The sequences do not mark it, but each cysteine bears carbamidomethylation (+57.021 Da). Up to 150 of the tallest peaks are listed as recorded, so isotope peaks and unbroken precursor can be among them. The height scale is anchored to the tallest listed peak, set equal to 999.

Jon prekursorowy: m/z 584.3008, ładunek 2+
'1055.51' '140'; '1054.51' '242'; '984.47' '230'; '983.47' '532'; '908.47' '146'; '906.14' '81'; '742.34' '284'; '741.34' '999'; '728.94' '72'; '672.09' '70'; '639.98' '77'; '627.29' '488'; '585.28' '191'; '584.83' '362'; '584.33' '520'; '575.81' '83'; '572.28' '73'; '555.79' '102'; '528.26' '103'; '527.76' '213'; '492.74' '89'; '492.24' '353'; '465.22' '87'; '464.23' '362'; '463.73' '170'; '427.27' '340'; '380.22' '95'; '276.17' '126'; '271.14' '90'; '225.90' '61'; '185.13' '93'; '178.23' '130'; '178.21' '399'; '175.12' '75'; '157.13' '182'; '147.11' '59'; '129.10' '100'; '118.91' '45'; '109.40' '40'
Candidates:
- LAK(gg)NYGMTR (99%)
Mods: a diglycine remnant of ubiquitin on K3
Elemental formula: C49H82N16O15S
Theoretical neutral mass: 1166.5866 Da
Precursor error: +0.4 ppm
Intensity explained: 60%
Cleavages seen: 7 of 8
Protein: Toll-interacting protein (TOLLIP, Q9H0E2)
Protein positions: 64-72
Precursor neutral mass: 1166.587 Da
Residues the ladder does not order: G6-M7
Labelled peaks: y6+ at 741.34, y7+ at 983.47, y5+ at 627.29, y4+ at 464.23, y7++ at 492.24, b3+ at 427.27, y6+ isotope at 742.34, y8+ at 1054.51, y7+ isotope at 984.47, y8++ at 527.76, a2+ at 157.13, y8+ isotope at 1055.51, y2+ at 276.17, y8++ isotope at 528.26, b2+ at 185.13, y1+ at 175.12

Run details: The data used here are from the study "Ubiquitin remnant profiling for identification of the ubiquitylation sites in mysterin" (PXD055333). Sample species: Homo sapiens. The digest was prepared with trypsin. Recorded with HCD fragmentation (instrument: Orbitrap Fusion Lumos).